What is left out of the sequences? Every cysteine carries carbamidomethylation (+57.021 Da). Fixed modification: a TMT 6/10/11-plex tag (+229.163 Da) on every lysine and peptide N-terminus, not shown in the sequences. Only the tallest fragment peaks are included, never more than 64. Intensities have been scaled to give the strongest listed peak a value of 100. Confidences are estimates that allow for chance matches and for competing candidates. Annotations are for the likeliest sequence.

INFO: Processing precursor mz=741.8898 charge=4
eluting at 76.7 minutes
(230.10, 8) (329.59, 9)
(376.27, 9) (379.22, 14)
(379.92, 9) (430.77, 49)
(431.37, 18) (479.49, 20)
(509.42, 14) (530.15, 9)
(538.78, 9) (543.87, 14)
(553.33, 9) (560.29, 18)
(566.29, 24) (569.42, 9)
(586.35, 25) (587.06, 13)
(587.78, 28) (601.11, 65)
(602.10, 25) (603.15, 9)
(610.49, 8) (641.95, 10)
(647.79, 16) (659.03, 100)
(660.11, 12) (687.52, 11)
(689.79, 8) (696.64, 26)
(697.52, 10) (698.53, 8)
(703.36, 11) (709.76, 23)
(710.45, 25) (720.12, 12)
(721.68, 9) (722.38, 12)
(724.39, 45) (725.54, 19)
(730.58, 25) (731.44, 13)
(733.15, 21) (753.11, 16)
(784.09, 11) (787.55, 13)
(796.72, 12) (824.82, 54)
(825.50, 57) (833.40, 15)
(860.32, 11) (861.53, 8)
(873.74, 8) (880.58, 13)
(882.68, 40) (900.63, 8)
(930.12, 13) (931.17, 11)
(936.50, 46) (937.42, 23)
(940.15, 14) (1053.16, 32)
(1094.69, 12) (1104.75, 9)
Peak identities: 376.27 -> y1, 860.32 -> y6, 430.77 -> y6^2, 696.64 -> y11^2, 753.11 -> y12^2, 796.72 -> y13^2, 824.82 -> y14^2, 882.68 -> y15^2, 940.15 -> y16^2, 1104.75 -> y19^2, 479.49 -> b5^2, 543.87 -> b6^2, 659.03 -> b8^2, 880.58 -> b13^2, 1053.16 -> b16^2, 687.52 -> b9^2 or y11-H2O^2
Rank 1: KAVAEEDN[Deamidated]GSIGEETDSSPGRK [0.98]
Calculated mass: 2963.5292 Da | Precursor error: +0.3 ppm | Intensity explained: 34% | From protein: Stromal interaction molecule 1 (STIM1, Q13586) | Location: 651-672 | Protein's organism: Homo sapiens | Measured neutral mass: 2963.530 Da

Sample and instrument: Material from Homo sapiens was analysed. enzyme=trypsin. The instrument was Orbitrap Fusion, and the fragmentation method was CID. MS2 resolution: low (0.5 m/z tolerance).